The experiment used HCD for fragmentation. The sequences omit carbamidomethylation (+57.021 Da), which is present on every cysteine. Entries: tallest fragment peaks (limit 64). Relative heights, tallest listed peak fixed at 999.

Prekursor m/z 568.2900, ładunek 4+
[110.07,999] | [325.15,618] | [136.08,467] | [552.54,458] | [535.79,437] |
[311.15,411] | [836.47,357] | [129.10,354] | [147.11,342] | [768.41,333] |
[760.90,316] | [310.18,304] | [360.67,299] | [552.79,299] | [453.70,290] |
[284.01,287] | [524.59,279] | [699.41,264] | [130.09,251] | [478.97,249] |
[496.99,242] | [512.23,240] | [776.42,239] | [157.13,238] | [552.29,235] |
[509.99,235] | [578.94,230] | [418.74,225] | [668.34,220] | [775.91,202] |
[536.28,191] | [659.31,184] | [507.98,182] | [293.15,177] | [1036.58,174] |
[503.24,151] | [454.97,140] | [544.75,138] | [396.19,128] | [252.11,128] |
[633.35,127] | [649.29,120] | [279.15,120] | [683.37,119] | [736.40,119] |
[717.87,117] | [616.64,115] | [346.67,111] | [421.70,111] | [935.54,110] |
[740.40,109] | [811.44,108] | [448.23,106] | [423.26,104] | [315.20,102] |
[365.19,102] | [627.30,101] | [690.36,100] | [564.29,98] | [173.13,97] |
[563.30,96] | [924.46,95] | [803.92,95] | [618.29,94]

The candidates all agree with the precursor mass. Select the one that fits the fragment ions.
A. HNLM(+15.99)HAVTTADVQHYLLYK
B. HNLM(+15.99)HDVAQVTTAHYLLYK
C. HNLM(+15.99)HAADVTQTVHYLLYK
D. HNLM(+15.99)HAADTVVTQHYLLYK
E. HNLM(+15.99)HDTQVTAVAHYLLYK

Option C. Matches (b and y ions) = 18 for A, 16 for B, 25 for C, 21 for D and 16 for E.

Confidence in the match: 0.99
Peaks accounted for:
m/z 147.11: y1
m/z 310.18: y2
m/z 423.26: y3
m/z 699.41: y5
m/z 836.47: y6
m/z 418.74: y6^2
m/z 935.54: y7
m/z 1036.58: y8
m/z 633.35: y10^2
m/z 740.40: y12^2
m/z 775.91: y13^2
m/z 811.44: y14^2
m/z 252.11: b2
m/z 365.19: b3
m/z 512.23: b4
m/z 649.29: b5
m/z 325.15: b5^2
m/z 360.67: b6^2
m/z 396.19: b7^2
m/z 453.70: b8^2
m/z 503.24: b9^2
m/z 524.59: b14^3
m/z 578.94: b15^3
m/z 924.46: b16^2
m/z 616.64: b16^3
m/z 129.10: y1-18
m/z 130.09: y1-17
m/z 293.15: y2-17
m/z 448.23: b4-64
m/z 544.75: b10-18^2
m/z 659.31: b12-18^2
m/z 552.29: parent-64^4
m/z 110.07: imm(H)
m/z 136.08: imm(Y)
m/z 552.54: parent-64^4 13C
m/z 552.79: parent-64^4 13C2
m/z 776.42: y13^2 13C